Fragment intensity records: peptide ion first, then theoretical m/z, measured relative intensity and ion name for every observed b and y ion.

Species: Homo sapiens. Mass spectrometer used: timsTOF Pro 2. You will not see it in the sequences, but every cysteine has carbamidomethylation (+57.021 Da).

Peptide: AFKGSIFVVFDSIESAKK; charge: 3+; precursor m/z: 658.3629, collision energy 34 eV
275.208 33 y2
346.245 25 y3
376.211 99 b7^2
433.277 37 y4
491.261 46 b5
512.769 12 y9^2
562.303 54 y10^2
562.320 26 y5
604.345 37 b6
675.404 47 y6
706.385 22 b13^2
751.414 61 b7
762.436 100 y7
850.482 18 b8
877.463 12 y8
949.551 18 b9
1024.531 59 y9
1123.599 9 y10

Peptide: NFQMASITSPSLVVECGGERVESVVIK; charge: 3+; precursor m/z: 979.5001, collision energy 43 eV
260.197 38 y2
390.177 100 b3
521.218 43 b4
545.366 15 y5
592.255 83 b5
679.287 48 b6
773.477 94 y7
830.440 37 y15^2
930.498 51 y17^2
979.025 40 y18^2
980.451 20 b9
1022.541 78 y19^2
1073.065 40 y20^2
1129.607 17 y21^2
1173.123 85 y22^2
1208.641 17 y23^2
1274.161 58 y24^2
1461.737 18 y13
1560.805 15 y14
1659.873 34 y15

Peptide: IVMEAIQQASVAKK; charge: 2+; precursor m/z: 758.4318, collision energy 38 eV
213.160 50 b2
344.200 19 b3
346.245 31 y3
473.243 7 b4
532.345 21 y5
544.280 100 b5
603.382 28 y6
657.364 38 b6
731.441 34 y7
785.423 26 b7
859.500 36 y8
972.584 36 y9
984.518 45 b9
1043.621 17 y10
1071.550 16 b10
1172.663 19 y11
1303.704 10 y12

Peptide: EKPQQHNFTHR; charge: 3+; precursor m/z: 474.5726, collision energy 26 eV
258.145 41 b2
534.260 65 y8^2
582.786 59 y9^2
674.337 100 y5
811.396 17 y6

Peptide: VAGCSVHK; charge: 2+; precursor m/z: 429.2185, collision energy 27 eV
284.172 100 y2
383.240 99 y3
470.272 27 y4
630.303 71 y5
687.324 51 y6
758.361 15 y7